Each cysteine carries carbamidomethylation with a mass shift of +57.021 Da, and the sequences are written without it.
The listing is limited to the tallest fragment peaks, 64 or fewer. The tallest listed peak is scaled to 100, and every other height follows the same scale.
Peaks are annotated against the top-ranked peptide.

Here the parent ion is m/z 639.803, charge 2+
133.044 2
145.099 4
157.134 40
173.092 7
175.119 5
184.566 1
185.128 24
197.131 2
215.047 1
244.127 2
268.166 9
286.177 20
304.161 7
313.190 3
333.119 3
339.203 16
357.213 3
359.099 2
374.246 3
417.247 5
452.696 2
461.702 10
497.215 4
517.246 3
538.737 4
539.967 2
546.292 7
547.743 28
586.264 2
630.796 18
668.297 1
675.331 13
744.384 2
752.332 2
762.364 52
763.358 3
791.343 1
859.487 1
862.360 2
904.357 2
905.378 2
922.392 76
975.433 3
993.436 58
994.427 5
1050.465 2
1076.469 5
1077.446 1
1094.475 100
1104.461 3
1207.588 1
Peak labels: {"imm(C(cam))": 133.04, "int(TA-CO)": 145.10, "a2": 157.13, "int(TA)": 173.09, "y1": 175.12, "b2": 185.13, "b3-H2O": 268.17, "b3": 286.18, "y2": 304.16, "b4-H2O": 339.20, "b4": 357.21, "y3": 417.25, "y7-H2O++": 452.70, "y7++": 461.70, "y8++": 497.22, "b5": 517.25, "y9-H2O++": 538.74, "y4": 546.29, "y9++": 547.74, "b6-H2O": 586.26, "p-H2O++": 630.80, "y5": 675.33, "y6": 762.36, "b8": 862.36, "y7-NH3": 905.38, "y7": 922.39, "b9": 975.43, "y8": 993.44, "y9-H2O": 1076.47, "y9-NH3": 1077.45, "y9": 1094.48}
Top candidate: AITACSEEIER
Probability: 99%
Also possible: none
Calculated mass: 1277.5922 Da | Explained intensity: 93% | Bonds covered: 9 of 10 | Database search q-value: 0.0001 | Observed mass: 1277.591 Da | Order not fixed by the main ion series: A1-I2

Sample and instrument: In terms of species, the sample is from Actinidia chinensis. Extracellular vesicles (pollensomes) were isolated from the medium of kiwi pollen germinated in vitro and profiled by proteomics. The aim was to characterise the vesicle proteome and its markers such as ALIX homolog. Recorded for this sample: material: extracellular vesicles from pollen; treatment: germinated pollen; medium: germination medium (10% sucrose, boric acid, calcium nitrate). The protein sample was treated with trypsin for digestion. The experiment used TripleTOF 6600 as its mass spectrometer.